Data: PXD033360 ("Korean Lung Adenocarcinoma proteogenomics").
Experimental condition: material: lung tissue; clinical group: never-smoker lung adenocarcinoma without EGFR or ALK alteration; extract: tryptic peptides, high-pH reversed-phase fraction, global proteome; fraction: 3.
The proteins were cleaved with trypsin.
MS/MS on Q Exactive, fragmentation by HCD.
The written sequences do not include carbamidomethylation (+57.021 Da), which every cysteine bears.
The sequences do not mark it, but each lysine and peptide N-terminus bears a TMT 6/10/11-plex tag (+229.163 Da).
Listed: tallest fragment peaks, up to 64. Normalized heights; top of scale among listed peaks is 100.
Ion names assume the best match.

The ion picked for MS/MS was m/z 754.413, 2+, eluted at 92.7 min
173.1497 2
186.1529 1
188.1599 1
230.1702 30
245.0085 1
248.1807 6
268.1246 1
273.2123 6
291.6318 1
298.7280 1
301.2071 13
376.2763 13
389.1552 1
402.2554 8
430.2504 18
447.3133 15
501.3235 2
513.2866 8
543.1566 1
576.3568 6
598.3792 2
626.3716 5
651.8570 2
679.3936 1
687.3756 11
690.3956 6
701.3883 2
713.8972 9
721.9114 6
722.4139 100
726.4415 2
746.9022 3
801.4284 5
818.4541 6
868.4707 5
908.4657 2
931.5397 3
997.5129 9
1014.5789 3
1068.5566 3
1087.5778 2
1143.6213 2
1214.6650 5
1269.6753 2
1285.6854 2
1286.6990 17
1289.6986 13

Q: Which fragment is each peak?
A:
y1	376.2763
y2	447.3133
y3	576.3568
y4	690.3956
y5	818.4541
y6	931.5397
b1	301.2071
b2	430.2504
y5-NH3	801.4284
y7-CH4SO	1014.5789
y8-CH4SO	1143.6213
b3-CH4SO	513.2866
b4-CH4SO	626.3716
b6-CH4SO	868.4707
b7-CH4SO	997.5129
b8-CH4SO	1068.5566
a1	273.2123
a2	402.2554
precursor-CH4SO(2+)	722.4139
cleaved tag	230.1702

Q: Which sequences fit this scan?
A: AEM[+15.9949]LQNEAK (99%)